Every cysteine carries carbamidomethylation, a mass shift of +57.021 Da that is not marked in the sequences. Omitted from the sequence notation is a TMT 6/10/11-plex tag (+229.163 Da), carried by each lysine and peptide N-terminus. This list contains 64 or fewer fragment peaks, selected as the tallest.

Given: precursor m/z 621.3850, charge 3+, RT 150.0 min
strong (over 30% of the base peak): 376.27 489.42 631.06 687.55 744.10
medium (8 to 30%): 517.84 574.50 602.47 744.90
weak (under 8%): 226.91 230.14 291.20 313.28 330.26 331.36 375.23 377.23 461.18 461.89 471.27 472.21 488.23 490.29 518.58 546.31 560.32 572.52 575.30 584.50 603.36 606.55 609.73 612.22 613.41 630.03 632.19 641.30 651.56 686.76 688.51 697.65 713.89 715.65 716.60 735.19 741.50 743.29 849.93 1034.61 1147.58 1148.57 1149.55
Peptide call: DVNTDFLLILLK - secure, 99%
Modifications: only the fixed ones | Formula: C82[13C]8H150N16[15N]2O23 | Calculated monoisotopic mass: 1861.1330 Da | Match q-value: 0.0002 | Protein match: ATP-dependent RNA helicase DHX30 (DHX30, Q7L2E3) | Protein's organism: Homo sapiens | Measured neutral mass: 1861.133 Da | Stretches of unproven order: D1-F6
Annotation: 376.27 = y1+, 489.42 = y2+, 602.47 = y3+, 715.65 = y4+, 461.18 = b6++, 1034.61 = b7+, 517.84 = b7++, 1147.58 = b8+, 574.50 = b8++, 631.06 = b9++, 687.55 = b10++, 744.10 = b11++, 584.50 = y3-H2O+, 377.23 = y1+ 13C, 490.29 = y2+ 13C, 603.36 = y3+ 13C, 716.60 = y4+ 13C, 1148.57 = b8+ 13C

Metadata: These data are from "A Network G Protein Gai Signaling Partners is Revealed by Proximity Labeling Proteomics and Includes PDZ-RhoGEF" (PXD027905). Derived from Homo sapiens. Reduction with DTT, chloroacetamide alkylation, trypsin digestion, C18 desalting, TMT10plex labeling, pooled, high-pH reversed-phase fractionation into 8 fractions; nano-LC C18 50 cm, Orbitrap Fusion, multinotch SPS-MS3 quantitation. Digestion of the proteins employed trypsin. How were the spectra acquired? On Orbitrap Fusion, using CID. Fragment tolerance: 0.5 m/z.